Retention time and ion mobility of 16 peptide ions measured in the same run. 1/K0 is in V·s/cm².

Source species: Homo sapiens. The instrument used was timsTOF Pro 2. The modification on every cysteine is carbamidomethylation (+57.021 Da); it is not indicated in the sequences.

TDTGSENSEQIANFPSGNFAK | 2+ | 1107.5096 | 64.1 min | 1.222
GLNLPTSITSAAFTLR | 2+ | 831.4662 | 91.0 min | 1.102
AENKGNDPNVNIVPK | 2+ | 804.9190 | 39.5 min | 1.079
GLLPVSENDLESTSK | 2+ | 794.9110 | 67.4 min | 1.059
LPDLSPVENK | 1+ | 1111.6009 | 56.3 min | 1.422
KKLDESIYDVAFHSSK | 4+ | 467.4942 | 54.6 min | 0.812
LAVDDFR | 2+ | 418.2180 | 53.0 min | 0.815
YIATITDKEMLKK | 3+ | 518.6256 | 45.9 min | 0.826
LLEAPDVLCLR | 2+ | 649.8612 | 80.5 min | 0.971
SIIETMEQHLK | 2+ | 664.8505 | 66.6 min | 1.016
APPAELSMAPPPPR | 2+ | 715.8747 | 57.6 min | 1.027
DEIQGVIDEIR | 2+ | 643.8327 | 75.6 min | 0.964
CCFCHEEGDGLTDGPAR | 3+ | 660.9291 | 43.1 min | 0.898
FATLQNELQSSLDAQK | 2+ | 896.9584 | 71.9 min | 1.135
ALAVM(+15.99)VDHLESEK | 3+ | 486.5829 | 50.4 min | 0.831
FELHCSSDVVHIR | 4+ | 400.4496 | 53.2 min | 0.798